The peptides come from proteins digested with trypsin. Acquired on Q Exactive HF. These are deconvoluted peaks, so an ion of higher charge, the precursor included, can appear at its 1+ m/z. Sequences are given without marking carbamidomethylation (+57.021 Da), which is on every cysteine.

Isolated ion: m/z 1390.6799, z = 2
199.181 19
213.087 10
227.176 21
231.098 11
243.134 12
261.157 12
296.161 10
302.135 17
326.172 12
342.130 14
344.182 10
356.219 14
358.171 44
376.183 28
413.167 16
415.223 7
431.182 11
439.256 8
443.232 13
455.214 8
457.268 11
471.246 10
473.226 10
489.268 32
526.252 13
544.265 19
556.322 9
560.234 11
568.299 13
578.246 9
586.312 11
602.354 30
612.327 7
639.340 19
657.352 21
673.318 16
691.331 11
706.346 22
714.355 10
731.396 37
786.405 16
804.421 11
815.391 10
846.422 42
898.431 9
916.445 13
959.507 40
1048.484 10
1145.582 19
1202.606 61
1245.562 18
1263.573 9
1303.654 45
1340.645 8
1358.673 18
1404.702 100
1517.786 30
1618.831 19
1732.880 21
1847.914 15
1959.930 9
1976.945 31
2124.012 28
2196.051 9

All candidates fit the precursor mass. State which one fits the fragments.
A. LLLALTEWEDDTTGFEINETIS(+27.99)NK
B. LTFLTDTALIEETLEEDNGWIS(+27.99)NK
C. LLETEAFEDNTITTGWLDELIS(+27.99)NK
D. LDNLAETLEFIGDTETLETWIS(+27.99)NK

C - LLETEAFEDNTITTGWLDELIS(+27.99)NK. Number of matched b and y ions: 4 for A, 4 for B, 25 for C and 3 for D.

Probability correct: 90%
Assigned peaks:
m/z 261.157: y2
m/z 376.183: y3
m/z 489.268: y4
m/z 602.354: y5
m/z 731.396: y6
m/z 846.422: y7
m/z 959.507: y8
m/z 1145.582: y9
m/z 1202.606: y10
m/z 1303.654: y11
m/z 1404.702: y12
m/z 1517.786: y13
m/z 1618.831: y14
m/z 1732.880: y15
m/z 1847.914: y16
m/z 1976.945: y17
m/z 2124.012: y18
m/z 227.176: b2
m/z 356.219: b3
m/z 457.268: b4
m/z 586.312: b5
m/z 657.352: b6
m/z 804.421: b7
m/z 1048.484: b9
m/z 1263.573: b11
m/z 358.171: y3-H2O
m/z 1959.930: y17-NH3
m/z 439.256: b4-H2O
m/z 568.299: b5-H2O
m/z 639.340: b6-H2O
m/z 786.405: b7-H2O
m/z 1245.562: b11-H2O
m/z 199.181: a2
m/z 213.087: internal ET-H2O
m/z 231.098: internal ET
m/z 243.134: internal LE
m/z 302.135: internal TEA
m/z 326.172: internal LET-H2O
m/z 344.182: internal LET
m/z 431.182: internal ETEA
m/z 471.246: internal LDEL
m/z 473.226: internal LETE